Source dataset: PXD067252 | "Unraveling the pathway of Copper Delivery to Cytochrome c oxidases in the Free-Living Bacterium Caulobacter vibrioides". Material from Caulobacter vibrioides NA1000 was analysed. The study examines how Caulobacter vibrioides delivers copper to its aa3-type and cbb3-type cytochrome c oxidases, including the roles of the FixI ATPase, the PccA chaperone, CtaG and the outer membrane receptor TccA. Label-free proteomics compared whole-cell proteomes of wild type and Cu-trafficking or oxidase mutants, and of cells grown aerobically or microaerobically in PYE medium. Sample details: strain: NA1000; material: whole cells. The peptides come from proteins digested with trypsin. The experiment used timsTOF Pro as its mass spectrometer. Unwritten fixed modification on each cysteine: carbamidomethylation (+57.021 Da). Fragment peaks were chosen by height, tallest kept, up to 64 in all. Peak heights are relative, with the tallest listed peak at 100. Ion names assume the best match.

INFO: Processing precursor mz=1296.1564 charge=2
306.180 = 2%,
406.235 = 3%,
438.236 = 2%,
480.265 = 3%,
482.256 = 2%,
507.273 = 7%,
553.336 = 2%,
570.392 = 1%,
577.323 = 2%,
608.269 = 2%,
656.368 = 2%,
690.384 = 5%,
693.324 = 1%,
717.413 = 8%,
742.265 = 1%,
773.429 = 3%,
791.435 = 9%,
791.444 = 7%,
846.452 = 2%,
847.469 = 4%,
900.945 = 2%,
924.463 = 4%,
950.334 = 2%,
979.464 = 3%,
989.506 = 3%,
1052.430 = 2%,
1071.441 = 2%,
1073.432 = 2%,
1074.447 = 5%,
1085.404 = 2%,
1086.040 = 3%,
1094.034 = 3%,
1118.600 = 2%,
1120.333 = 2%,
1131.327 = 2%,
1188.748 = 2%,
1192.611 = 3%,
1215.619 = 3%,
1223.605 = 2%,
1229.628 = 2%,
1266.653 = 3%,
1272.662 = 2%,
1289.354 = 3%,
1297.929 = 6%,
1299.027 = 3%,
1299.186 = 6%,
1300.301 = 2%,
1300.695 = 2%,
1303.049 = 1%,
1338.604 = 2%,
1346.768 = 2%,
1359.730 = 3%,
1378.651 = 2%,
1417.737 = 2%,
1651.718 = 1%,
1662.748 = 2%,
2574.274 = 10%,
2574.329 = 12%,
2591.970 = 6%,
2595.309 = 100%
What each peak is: 406.235 y4, 507.273 y5 +T, 717.413 y7 +PI, 846.452 y8 +E, 900.945 y16++, 480.265 b5, 690.384 b7 +PL, 791.444 b8 +T, 773.429 b8-H2O
Candidate peptides:
  HALTGPLTPVEWNEAEEPITTSAK: good, 90%
PTMs: none | Elemental formula: C115H179N29O39 | Share of listed intensity explained: 13% | Source protein: Lon protease (lon, B8GX12) | Residues: 764-787 | Organism: Caulobacter vibrioides | Stretches of unproven order: H1-G5, P6-L7, P9-E16, P18-I19, T21-K24